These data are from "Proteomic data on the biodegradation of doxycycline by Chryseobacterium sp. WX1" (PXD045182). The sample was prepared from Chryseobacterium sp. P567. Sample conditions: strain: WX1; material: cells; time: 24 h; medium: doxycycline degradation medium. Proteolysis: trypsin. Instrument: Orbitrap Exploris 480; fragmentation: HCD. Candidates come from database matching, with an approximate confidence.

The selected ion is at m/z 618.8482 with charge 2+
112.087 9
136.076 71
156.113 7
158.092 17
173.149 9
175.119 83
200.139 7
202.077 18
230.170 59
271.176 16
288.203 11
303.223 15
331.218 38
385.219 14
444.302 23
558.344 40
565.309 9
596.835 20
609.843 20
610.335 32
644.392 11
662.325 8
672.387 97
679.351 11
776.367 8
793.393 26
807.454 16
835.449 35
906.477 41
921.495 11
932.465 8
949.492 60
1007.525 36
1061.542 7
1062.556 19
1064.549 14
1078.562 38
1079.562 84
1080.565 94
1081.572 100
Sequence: (tmt)-TLNNYNLR (confidence 0.99)
Modifications: a TMT 6/10/11-plex tag on the N-terminus; Chemical formula: C51[13C]4H90N15[15N]O16; Calculated monoisotopic mass: 1235.6825 Da; Matched intensity: 63%; Bonds covered: 7 of 7; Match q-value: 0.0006
Matched peaks:
| m/z | ion |
|---|---|
| 672.387 | b4 |
| 175.119 | y1 |
| 136.076 | imm. Y |
| 949.492 | b6 |
| 230.170 | whole tag |
| 906.477 | y7 |
| 558.344 | b3 |
| 331.218 | b1 |
| 835.449 | b5 |
| 610.335 | precursor-NH3++ |
| 793.393 | y6 |
| 444.302 | b2 |
| 609.843 | precursor-H2O++ |
| 158.092 | y1-NH3 |
| 807.454 | a5 |
| 271.176 | y2-NH3 |
| 303.223 | a1 |
| 385.219 | y3-NH3 |
| 679.351 | y5 |
| 288.203 | y2 |
| 644.392 | a4 |
| 921.495 | a6 |
| 112.087 | imm. R-NH3 |
| 565.309 | y4 |
| 662.325 | y5-NH3 |
| 776.367 | y6-NH3 |
| 932.465 | b6-NH3 |